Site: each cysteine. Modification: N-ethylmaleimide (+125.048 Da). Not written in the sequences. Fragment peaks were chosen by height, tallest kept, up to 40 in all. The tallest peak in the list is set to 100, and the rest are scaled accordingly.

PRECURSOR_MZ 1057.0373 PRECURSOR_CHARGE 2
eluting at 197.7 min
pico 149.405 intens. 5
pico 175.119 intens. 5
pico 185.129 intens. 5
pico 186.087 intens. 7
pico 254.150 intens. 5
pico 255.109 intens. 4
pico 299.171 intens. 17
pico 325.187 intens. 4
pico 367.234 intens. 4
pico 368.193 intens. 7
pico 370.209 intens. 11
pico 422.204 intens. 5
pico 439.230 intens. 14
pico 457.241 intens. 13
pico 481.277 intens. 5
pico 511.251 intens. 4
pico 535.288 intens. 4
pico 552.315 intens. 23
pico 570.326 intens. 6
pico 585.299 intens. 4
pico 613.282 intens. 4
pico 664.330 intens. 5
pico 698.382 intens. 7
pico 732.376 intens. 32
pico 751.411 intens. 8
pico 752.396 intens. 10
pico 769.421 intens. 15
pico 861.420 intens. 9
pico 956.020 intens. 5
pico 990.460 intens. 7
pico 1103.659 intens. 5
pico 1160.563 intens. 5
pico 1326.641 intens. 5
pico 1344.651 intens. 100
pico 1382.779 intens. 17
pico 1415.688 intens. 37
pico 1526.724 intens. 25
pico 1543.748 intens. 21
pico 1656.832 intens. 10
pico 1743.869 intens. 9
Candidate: ALNASIQAPSGLEEPCFLK
Estimated confidence: 99%
Alternatives: nothing close
Modifications: only the fixed ones
Molecular formula: C94H149N23O30S
Theoretical neutral mass: 2112.0561 Da
Error: +1.8 ppm
Explained intensity: 81%
Observed mass: 2112.060 Da
Labelled peaks: 185.13 is b2, 186.09 is internal-NA, 299.17 is b3, 370.21 is b4, 439.23 is b5-H2O, 457.24 is b5, 552.32 is b6-H2O, 570.33 is b6, 613.28 is internal-PSGLEE, 698.38 is b7, 732.38 is y5, 751.41 is b8-H2O, 752.40 is b8-NH3, 769.42 is b8, 861.42 is y6, 990.46 is y7, 1160.56 is y9, 1326.64 is y11-H2O, 1344.65 is y11, 1415.69 is y12, 1526.72 is y13-NH3, 1543.75 is y13, 1656.83 is y14, 1743.87 is y15

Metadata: Sample origin: Drosophila melanogaster. Experimental condition: strain: S2R+; material: cells; genotype: control knockdown (lacZ dsRNA). Protease used: trypsin. Note that the data were acquired on Q Exactive Plus with HCD fragmentation.